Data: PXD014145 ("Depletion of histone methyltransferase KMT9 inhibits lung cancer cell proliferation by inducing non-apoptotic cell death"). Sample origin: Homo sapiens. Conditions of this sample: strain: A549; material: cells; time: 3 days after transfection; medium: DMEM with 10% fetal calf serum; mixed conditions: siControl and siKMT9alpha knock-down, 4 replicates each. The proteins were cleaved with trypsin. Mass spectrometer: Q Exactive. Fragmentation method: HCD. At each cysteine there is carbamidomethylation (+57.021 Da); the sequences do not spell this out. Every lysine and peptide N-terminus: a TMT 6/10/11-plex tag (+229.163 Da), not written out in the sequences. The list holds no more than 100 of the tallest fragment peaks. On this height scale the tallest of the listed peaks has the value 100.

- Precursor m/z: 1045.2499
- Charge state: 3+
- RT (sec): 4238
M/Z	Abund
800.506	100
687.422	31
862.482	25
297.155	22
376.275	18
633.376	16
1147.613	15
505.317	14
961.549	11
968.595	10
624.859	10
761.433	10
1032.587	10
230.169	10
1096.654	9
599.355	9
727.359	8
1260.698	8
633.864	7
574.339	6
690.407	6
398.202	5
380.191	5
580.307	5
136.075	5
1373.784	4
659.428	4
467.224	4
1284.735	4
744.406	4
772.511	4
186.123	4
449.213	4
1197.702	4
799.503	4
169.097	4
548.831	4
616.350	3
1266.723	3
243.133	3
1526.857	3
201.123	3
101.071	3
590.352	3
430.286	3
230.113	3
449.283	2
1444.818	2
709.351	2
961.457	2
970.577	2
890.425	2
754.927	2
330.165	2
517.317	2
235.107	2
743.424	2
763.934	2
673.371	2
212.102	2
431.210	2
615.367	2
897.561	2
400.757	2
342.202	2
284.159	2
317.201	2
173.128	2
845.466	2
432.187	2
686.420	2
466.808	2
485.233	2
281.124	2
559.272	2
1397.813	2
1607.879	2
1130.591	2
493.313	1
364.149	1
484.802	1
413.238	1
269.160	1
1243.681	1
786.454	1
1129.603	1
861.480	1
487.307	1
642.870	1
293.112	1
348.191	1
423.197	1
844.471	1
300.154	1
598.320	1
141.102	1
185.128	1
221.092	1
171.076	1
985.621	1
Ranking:
* SLSGLLPAQTSLEYALLDAVTQQEK 0.99
Explained intensity: 79%
Cleavages seen: 24 of 24
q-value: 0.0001
Protein's organism: Homo sapiens
Order not shown by the fragments: none
Peak identities:
imm. Q	101.071
imm. Y	136.075
int(PA-CO)	141.102
int(PA)	169.097
int(LS-CO)	173.128
int(AL)	185.128
int(LS)	201.123
int(QT-H2O)	212.102
int(QT)	230.113
whole tag	230.169
int(YA)	235.107
int(LE)	243.133
int(EY)	293.112
int(PAQ)	297.155
int(LDA)	300.154
b1	317.201
int(SLE)	330.165
int(LLD)	342.202
int(YAL)	348.191
int(EYA)	364.149
y1	376.275
int(PAQT)	398.202
int(ALLD)	413.238
b2	430.286
int(TSLE)	431.210
int(PAQTS)	485.233
y2-H2O	487.307
y2	505.317
b3	517.317
b4	574.339
int(PAQTSL)	598.320
y3-H2O	615.367
y3-NH3	616.350
y3	633.376
a5	659.428
b5	687.422
y4-H2O	743.424
y4-NH3	744.406
y4	761.433
a6	772.511
b6	800.506
y5-H2O	844.471
y5	862.482
b7	897.561
y6	961.549
b8	968.595
y7	1032.587
b9	1096.654
y8-H2O	1129.603
y8-NH3	1130.591
y8	1147.613
b10	1197.702
y9-NH3	1243.681
y9	1260.698
b11-H2O	1266.723
b11	1284.735
y10	1373.784
b12	1397.813
y11	1444.818
b13	1526.857
y12	1607.879